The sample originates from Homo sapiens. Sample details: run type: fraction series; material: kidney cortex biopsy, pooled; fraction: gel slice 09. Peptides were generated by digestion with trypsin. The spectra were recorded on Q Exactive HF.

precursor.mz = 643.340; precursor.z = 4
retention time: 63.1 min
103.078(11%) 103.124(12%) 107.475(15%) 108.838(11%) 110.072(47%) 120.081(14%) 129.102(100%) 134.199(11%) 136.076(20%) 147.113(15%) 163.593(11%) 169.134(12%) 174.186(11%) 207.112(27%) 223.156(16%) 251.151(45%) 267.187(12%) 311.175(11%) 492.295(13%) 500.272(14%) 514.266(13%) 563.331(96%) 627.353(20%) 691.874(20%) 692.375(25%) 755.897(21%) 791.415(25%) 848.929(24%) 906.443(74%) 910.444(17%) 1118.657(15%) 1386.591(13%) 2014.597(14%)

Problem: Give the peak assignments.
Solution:
mz,ion
110.072,immonium H
120.081,immonium F
223.156,a2
251.151,b2
492.295,b4
500.272,y4
514.266,y8(2+)
563.331,b5
627.353,y10(2+)
691.874,y11(2+)
692.375,y11(2+)+i
755.897,y12(2+)
791.415,y13(2+)
848.929,y14(2+)
906.443,y15(2+)

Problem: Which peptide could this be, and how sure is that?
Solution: HLLQAPVDDAQEILHSRFPMPR (near certain)

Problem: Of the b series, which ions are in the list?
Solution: b2, b4 and b5.